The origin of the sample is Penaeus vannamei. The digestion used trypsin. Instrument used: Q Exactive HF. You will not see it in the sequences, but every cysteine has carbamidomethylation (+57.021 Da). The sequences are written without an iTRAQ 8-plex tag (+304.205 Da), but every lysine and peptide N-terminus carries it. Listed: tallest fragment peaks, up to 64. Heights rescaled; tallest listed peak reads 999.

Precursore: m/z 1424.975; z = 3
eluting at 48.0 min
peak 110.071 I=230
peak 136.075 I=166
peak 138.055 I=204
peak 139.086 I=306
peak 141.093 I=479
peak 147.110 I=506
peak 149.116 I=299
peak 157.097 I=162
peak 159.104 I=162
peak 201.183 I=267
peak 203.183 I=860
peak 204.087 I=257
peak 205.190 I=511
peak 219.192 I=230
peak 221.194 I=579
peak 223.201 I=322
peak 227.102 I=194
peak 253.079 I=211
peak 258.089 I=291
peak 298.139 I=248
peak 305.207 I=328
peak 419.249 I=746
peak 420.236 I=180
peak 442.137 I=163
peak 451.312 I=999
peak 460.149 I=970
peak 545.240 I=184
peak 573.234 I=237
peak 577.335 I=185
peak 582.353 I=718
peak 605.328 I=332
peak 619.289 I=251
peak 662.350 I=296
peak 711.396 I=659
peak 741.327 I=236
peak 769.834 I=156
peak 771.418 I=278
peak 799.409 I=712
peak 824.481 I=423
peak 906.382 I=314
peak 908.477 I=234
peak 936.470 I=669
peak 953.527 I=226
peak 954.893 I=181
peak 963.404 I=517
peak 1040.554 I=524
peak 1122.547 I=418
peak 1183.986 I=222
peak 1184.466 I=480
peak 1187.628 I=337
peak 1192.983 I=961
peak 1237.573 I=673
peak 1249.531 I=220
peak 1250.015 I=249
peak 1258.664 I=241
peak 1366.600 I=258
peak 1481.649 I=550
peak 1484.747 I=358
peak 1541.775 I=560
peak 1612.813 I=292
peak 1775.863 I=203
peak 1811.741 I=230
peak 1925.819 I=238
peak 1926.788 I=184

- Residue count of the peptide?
  Residue count: 32.

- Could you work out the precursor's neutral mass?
  In daltons, 4271.903, from (m/z − 1.00728) × 3.

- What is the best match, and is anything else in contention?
  NWGHHWN(deam)EN(deam)GASDNPCSDIYAGPEAFSEIEMK (99%)

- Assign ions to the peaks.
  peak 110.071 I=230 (immonium H)
peak 136.075 I=166 (immonium Y)
peak 138.055 I=204 (none)
peak 139.086 I=306 (none)
peak 141.093 I=479 (none)
peak 147.110 I=506 (none)
peak 149.116 I=299 (none)
peak 157.097 I=162 (none)
peak 159.104 I=162 (none)
peak 201.183 I=267 (none)
peak 203.183 I=860 (none)
peak 204.087 I=257 (none)
peak 205.190 I=511 (none)
peak 219.192 I=230 (none)
peak 221.194 I=579 (none)
peak 223.201 I=322 (none)
peak 227.102 I=194 (int(PE))
peak 253.079 I=211 (none)
peak 258.089 I=291 (int(PC))
peak 298.139 I=248 (int(PEA))
peak 305.207 I=328 (none)
peak 419.249 I=746 (b1)
peak 420.236 I=180 (none)
peak 442.137 I=163 (none)
peak 451.312 I=999 (y1)
peak 460.149 I=970 (int(PCSD))
peak 545.240 I=184 (none)
peak 573.234 I=237 (int(PCSDI))
peak 577.335 I=185 (a2)
peak 582.353 I=718 (y2)
peak 605.328 I=332 (b2)
peak 619.289 I=251 (b7++)
peak 662.350 I=296 (b3)
peak 711.396 I=659 (y3)
peak 741.327 I=236 (b9++)
peak 769.834 I=156 (b10++)
peak 771.418 I=278 (a4)
peak 799.409 I=712 (b4)
peak 824.481 I=423 (y4)
peak 906.382 I=314 (b13++)
peak 908.477 I=234 (a5)
peak 936.470 I=669 (b5)
peak 953.527 I=226 (y5)
peak 954.893 I=181 (b14-NH3++)
peak 963.404 I=517 (b14++)
peak 1040.554 I=524 (y6)
peak 1122.547 I=418 (b6)
peak 1183.986 I=222 (b18-H2O++)
peak 1184.466 I=480 (b18-NH3++)
peak 1187.628 I=337 (y7)
peak 1192.983 I=961 (b18++)
peak 1237.573 I=673 (b7)
peak 1249.531 I=220 (b19++)
peak 1250.015 I=249 (none)
peak 1258.664 I=241 (y8)
peak 1366.600 I=258 (b8)
peak 1481.649 I=550 (b9)
peak 1484.747 I=358 (y10)
peak 1541.775 I=560 (y11)
peak 1612.813 I=292 (y12)
peak 1775.863 I=203 (y13)
peak 1811.741 I=230 (b13)
peak 1925.819 I=238 (b14)
peak 1926.788 I=184 (none)